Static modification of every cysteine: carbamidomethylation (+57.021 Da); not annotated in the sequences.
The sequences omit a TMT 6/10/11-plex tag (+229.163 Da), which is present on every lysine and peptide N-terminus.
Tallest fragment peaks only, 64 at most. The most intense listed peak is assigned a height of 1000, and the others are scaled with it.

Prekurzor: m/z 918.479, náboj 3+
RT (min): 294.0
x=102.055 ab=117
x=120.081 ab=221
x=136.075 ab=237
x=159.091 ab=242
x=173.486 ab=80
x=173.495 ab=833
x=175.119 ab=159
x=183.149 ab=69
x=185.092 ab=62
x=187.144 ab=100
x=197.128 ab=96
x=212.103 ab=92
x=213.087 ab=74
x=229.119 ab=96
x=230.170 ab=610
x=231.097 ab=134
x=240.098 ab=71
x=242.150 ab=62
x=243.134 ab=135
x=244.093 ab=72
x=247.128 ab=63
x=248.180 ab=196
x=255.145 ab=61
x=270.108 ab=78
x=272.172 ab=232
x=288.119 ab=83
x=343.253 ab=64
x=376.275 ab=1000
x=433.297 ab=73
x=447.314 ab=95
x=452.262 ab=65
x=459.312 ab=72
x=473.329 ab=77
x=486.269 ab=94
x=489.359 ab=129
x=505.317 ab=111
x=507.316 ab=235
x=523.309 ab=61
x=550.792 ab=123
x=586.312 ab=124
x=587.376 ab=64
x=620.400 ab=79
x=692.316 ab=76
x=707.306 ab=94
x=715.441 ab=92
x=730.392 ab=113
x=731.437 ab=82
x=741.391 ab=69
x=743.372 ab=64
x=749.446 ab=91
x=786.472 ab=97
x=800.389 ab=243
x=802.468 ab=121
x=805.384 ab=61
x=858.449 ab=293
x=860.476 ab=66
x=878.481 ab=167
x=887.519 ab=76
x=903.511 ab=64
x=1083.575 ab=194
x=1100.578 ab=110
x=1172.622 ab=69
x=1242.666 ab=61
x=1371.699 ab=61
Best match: LGGDSAQLEAAEWLGLLGDEQVPR
Estimated confidence: 0.90
Mods: only the fixed ones; Chemical formula: C118[13C]4H194N31[15N]O40; Theoretical neutral mass: 2752.4235 Da; Explained intensity: 29%; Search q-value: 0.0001
Interpreted peaks: 230.17 whole tag | 858.45 b(7) | 800.39 y(7) | 159.09 imm(W) | 272.17 y(2) | 1083.58 y(10) | 175.12 y(1) | 102.06 imm(E) | 730.39 b(6) | 1100.58 b(9) | 343.25 b(1) | 743.37 y(6) | 1242.67 b(11) | 1371.70 b(12) | 255.15 y(2)-17

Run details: The sample analysed here came from Sus scrofa domesticus. Experimental condition: strain: Large White; material: myocardial tissue. Proteolytic enzyme: trypsin. Recorded with HCD fragmentation (instrument: Orbitrap Fusion).